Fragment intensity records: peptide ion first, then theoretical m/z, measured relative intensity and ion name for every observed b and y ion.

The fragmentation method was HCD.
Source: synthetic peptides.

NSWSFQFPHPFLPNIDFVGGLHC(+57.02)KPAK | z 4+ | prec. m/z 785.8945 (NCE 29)
918.472 [100] <y24^3+>
202.082 [51] <b2>
967.514 [48] <y9>
980.499 [39] <y25^3+>
388.162 [38] <b3>
889.462 [38] <y23^3+>
1005.535 [34] <y18^2+>
826.932 [32] <y15^2+>
1122.591 [31] <y20^2+>
315.203 [25] <y3>
716.379 [20] <y19^3+>
484.261 [20] <y9^2+>
607.329 [19] <y11^2+>
740.387 [18] <y6>
147.113 [18] <y1>
840.439 [16] <y22^3+>
1066.583 [15] <y10>
797.753 [15] <y21^3+>
721.385 [14] <y13^2+>
1074.065 [13] <y19^2+>
533.795 [11] <y10^2+>
603.328 [11] <y5>
748.730 [10] <y20^3+>
910.493 [10] <y8>
1009.509 [9] <y26^3+>
664.843 [9] <y12^2+>
1328.678 [8] <y12>
670.693 [8] <y18^3+>
883.475 [8] <y16^2+>
957.009 [7] <y17^2+>
370.697 [7] <y6^2+>
778.406 [6] <y14^2+>
455.750 [6] <y8^2+>
475.194 [6] <b4>
551.624 [4] <y15^3+>
218.150 [3] <y2>

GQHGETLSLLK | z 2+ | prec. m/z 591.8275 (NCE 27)
499.287 [100] <y9^2+>
860.509 [25] <y8>
323.146 [16] <b3>
147.113 [15] <y1>
997.568 [12] <y9>
260.197 [10] <y2>
186.087 [8] <b2>
923.458 [8] <b9>
1036.542 [6] <b10>
810.374 [5] <b8>
674.445 [3] <y6>
723.342 [3] <b7>
460.313 [3] <y4>
380.168 [3] <b4>
373.281 [2] <y3>
563.317 [2] <y10^2+>
573.397 [2] <y5>
462.233 [2] <b9^2+>
610.258 [1] <b6>
405.691 [1] <b8^2+>

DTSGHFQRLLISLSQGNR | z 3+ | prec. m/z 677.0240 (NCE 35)
761.390 [100] <y7>
766.439 [90] <y13^2+>
561.274 [75] <y5>
175.119 [75] <y1>
465.215 [64] <b8^2+>
906.995 [56] <y16^2+>
521.757 [55] <b9^2+>
874.474 [51] <y8>
863.479 [45] <y15^2+>
578.299 [40] <b10^2+>
692.905 [35] <y12^2+>
674.358 [33] <y6>
834.968 [26] <y14^2+>
217.082 [19] <b2>
498.194 [19] <b5>
346.183 [18] <y3>
474.242 [17] <y4>
957.519 [16] <y17^2+>
1155.591 [16] <b10>
678.357 [15] <b12^2+>
987.558 [15] <y9>
1100.642 [12] <y10>
634.841 [11] <b11^2+>
628.875 [11] <y11^2+>
1042.506 [7] <b9>
289.162 [5] <y2>

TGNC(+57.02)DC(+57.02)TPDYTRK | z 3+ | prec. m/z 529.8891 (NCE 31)
779.405 [100] <y6>
390.206 [52] <y6^2+>
743.806 [30] <y12^2+>
520.745 [27] <y8^2+>
567.325 [26] <y4>
658.274 [25] <y10^2+>
715.295 [21] <y11^2+>
682.352 [20] <y5>
159.076 [19] <b2>
578.259 [13] <y9^2+>
548.177 [12] <b5>
404.262 [9] <y3>
1155.510 [8] <y9>
880.452 [8] <y7>
440.730 [7] <y7^2+>
284.166 [7] <y4^2+>
147.113 [6] <y1>
1040.483 [6] <y8>
273.119 [6] <b3>
708.208 [6] <b6>
433.150 [6] <b4>
303.214 [4] <y2>

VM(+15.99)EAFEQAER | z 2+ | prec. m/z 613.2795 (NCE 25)
979.448 [100] <y8>
247.111 [52] <b2>
779.368 [45] <y6>
563.745 [42] <y9^2+>
850.405 [36] <y7>
632.300 [25] <y5>
376.154 [23] <b3>
447.191 [19] <b4>
503.257 [13] <y4>
375.199 [9] <y3>
175.119 [6] <y1>
594.259 [5] <b5>
304.162 [5] <y2>
1126.483 [4] <y9>
723.302 [3] <b6>
922.398 [1] <b8>
1051.440 [1] <b9>
490.228 [1] <y8^2+>
390.188 [1] <y6^2+>
425.706 [1] <y7^2+>

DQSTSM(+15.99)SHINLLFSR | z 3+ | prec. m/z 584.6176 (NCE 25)
754.880 [100] <y13^2+>
244.093 [26] <b2>
711.364 [24] <y12^2+>
660.840 [16] <y11^2+>
617.324 [5] <y10^2+>
409.219 [4] <y3>
749.430 [4] <y6>
522.303 [3] <y4>
331.125 [2] <b3>
862.515 [2] <y7>
543.806 [2] <y9^2+>
635.388 [2] <y5>
175.119 [1] <y1>
999.573 [1] <y8>
262.151 [1] <y2>

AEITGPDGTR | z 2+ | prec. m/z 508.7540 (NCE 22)
703.337 [100] <y7>
602.289 [71] <y6>
201.087 [60] <b2>
408.714 [52] <y8^2+>
816.421 [43] <y8>
545.268 [28] <y5>
314.171 [27] <b3>
415.219 [25] <b4>
472.240 [7] <b5>
352.172 [7] <y7^2+>
333.188 [5] <y3>
473.235 [5] <y9^2+>
301.648 [2] <y6^2+>
175.119 [1] <y1>
273.138 [1] <y5^2+>
448.215 [1] <y4>
684.320 [1] <b7>
842.389 [1] <b9>
569.293 [1] <b6>

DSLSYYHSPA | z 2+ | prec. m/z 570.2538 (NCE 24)
824.357 [100] <y7>
737.325 [39] <y6>
469.224 [32] <y8^2+>
574.262 [27] <y5>
203.066 [24] <b2>
403.182 [18] <b4>
937.441 [17] <y8>
316.150 [14] <b3>
187.108 [13] <y2>
411.199 [12] <y4>
274.140 [7] <y3>
953.400 [6] <b8>
412.682 [4] <y7^2+>
866.368 [3] <b7>
512.740 [2] <y9^2+>
369.166 [2] <y6^2+>
566.246 [1] <b5>
525.730 [1] <b9^2+>
729.309 [1] <b6>
477.204 [1] <b8^2+>

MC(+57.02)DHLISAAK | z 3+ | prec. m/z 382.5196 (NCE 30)
147.113 [100] <y1>
376.219 [92] <y4>
218.150 [54] <y2>
489.303 [53] <y5>
507.755 [46] <y9^2+>
544.164 [40] <b4>
370.227 [37] <y7^2+>
602.387 [35] <y6>
657.248 [19] <b5>
289.187 [18] <y3>
427.740 [15] <y8^2+>
739.446 [13] <y7>
407.105 [5] <b3>

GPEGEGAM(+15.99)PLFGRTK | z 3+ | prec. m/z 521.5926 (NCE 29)
640.327 [100] <y12^2+>
608.352 [99] <y5>
818.488 [83] <y7>
155.081 [73] <b2>
704.848 [57] <y13^2+>
547.295 [46] <y10^2+>
409.748 [39] <y7^2+>
147.113 [31] <y1>
284.124 [28] <b3>
461.283 [28] <y4>
745.282 [26] <b8>
611.816 [26] <y11^2+>
598.247 [17] <b7>
483.266 [16] <y8^2+>
341.146 [7] <b4>

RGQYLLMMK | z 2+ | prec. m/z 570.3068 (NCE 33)
731.420 [100] <b6>
862.460 [98] <b7>
278.153 [61] <y2>
147.113 [61] <y1>
618.336 [46] <b5>
993.501 [34] <b8>
409.194 [24] <y3>
505.252 [19] <b4>
309.672 [14] <b5^2+>
366.214 [9] <b6^2+>
522.278 [9] <y4>
342.188 [3] <b3>
635.362 [2] <y5>
983.505 [2] <y8>
798.425 [1] <y6>
431.734 [1] <b7^2+>
253.130 [1] <b4^2+>
214.130 [1] <b2>